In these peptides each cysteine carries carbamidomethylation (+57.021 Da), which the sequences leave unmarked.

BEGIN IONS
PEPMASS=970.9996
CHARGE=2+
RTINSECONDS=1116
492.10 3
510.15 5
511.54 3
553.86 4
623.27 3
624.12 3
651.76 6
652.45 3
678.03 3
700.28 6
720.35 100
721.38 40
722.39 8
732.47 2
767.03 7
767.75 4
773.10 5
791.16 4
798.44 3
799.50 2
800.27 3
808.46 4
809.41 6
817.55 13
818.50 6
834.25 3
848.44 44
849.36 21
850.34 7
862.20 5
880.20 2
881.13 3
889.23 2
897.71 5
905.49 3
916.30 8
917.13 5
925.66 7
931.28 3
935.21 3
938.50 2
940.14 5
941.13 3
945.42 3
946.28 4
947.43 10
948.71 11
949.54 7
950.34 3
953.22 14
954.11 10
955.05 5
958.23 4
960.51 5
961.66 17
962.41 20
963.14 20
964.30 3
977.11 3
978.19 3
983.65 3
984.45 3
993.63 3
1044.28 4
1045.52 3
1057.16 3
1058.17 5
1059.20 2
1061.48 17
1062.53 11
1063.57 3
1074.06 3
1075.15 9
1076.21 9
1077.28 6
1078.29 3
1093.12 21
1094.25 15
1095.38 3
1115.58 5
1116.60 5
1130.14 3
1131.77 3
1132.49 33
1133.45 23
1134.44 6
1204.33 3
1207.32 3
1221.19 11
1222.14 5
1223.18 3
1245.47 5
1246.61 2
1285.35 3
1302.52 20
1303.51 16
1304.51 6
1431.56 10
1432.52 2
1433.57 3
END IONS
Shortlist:
1. FCTTEGIANVKPLSTFR	very high
Molecular formula: C86H137N23O26S | Calculated mass: 1939.9826 Da | Precursor error: +1.1 ppm | Intensity explained: 55% | Backbone bonds with an ion: 7 of 16 | Protein: Thiol peroxidase (tpx, A0A7X2HRT5) | Location: 93-109 | Neutral mass: 1939.985 Da | Order taken from the database: F1-C2, T3-E5, G6-I7, P12-R17
Marked peaks:
b6-H2O: 678.03
y6: 720.35
y6+i: 721.38
b7-H2O: 791.16
y15^2: 817.55
y7: 848.44
y7+i: 849.36
b8-H2O: 862.20
b8: 880.20
y8: 947.43
precursor-H2O^2: 961.66
y9: 1061.48
y9+i: 1062.53
b10-H2O: 1075.15
b10-NH3: 1076.21
b10-NH3+i: 1077.28
b10: 1093.12
b10+i: 1094.25
y10: 1132.49
y10+i: 1133.45
b11-NH3: 1204.33
y12: 1302.52
y12+i: 1303.51
y13 or b13: 1431.56

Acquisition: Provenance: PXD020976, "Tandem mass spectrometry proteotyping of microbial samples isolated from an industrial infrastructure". Peptides were produced with trypsin as the protease. Instrument | LTQ Orbitrap. Fragment tolerance: 0.5 m/z.